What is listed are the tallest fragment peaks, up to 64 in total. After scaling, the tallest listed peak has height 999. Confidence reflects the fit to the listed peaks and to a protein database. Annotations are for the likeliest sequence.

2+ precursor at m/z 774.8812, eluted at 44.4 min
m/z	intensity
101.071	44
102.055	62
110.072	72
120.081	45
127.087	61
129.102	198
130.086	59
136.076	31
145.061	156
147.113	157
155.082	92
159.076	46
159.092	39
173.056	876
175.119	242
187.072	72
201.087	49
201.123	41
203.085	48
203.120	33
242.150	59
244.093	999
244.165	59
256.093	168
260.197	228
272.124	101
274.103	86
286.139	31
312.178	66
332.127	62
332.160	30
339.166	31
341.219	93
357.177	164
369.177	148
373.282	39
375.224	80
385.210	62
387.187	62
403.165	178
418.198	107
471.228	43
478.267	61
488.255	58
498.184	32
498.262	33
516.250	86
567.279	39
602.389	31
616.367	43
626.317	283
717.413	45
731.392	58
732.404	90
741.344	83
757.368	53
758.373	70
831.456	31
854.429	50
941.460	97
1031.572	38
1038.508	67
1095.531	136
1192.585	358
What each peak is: [(175.119, "y1 +R"), (312.178, "y2 +H"), (498.262, "y3 +W"), (626.317, "y4 +Q"), (741.344, "y5 +D"), (854.429, "y6 +L"), (941.460, "y7 +S"), (471.228, "y7 2+"), (1038.508, "y8 +P"), (1095.531, "y9 +G"), (1192.585, "y10 +P"), (173.056, "b1 +[Carbamyl]-E"), (244.093, "b2 +A"), (357.177, "b3 +L"), (339.166, "b3-H2O"), (145.061, "a1"), (127.087, "internal-PG-CO"), (155.082, "internal-PG"), (201.123, "internal-SL"), (567.279, "internal-PGPSLD"), (101.071, "Imm-Q"), (102.055, "Imm-E"), (110.072, "Imm-H"), (159.092, "Imm-W")]
Peptide call: [Carbamyl]-EALPGPSLDQWHR
Certainty: 0.99
Modified residues: carbamylation on the N-terminus; Monoisotopic mass: 1547.7481 Da; Precursor mass error: -0.2 ppm; Intensity explained: 58%; Protein's organism: Homo sapiens; Precursor neutral mass: 1547.748 Da

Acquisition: Sample source (organism): Homo sapiens. MS/MS fragmentation: HCD.